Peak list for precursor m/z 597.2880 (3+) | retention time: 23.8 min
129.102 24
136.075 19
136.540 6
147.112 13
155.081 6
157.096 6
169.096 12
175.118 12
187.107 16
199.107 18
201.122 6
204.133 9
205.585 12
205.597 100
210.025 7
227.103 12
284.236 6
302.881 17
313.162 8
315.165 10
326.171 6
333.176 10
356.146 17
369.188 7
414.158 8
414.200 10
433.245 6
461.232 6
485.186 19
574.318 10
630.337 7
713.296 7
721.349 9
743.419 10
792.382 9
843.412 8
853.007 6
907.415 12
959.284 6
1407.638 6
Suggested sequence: VSVPEEELDAM(ox)LQEGK (confidence 0.99)
PTMs: oxidation on M11; Theoretical neutral mass: 1788.8451 Da; Error: -1.7 ppm; Share of listed intensity explained: 41%; Bonds covered: 10 of 15; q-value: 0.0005; From protein: Myosin regulatory light chain 2, atrial isoform (Myl7, Q9QVP4); Protein positions: 67-82; Taxon: Mus musculus
Annotation:
m/z 129.10: y1-H2O
m/z 147.11: y1
m/z 169.10: b2-H2O
m/z 187.11: b2
m/z 204.13: y2
m/z 315.17: y3-H2O
m/z 326.17: int(VPE)
m/z 333.18: y3
m/z 356.15: int(PEE)
m/z 461.23: y4
m/z 485.19: int(PEEE)
m/z 574.32: y5
m/z 713.30: int(PEEELD)
m/z 721.35: y6
m/z 792.38: y7
m/z 843.41: y8-CH4SO
m/z 907.42: y8
m/z 1407.64: y12

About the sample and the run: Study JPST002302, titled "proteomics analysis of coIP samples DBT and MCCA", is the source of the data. Species sampled: Mus musculus. Sample details: treatment: anti-DBT antibody pull-down. Protease: trypsin. How were the spectra acquired? On Q Exactive, using HCD.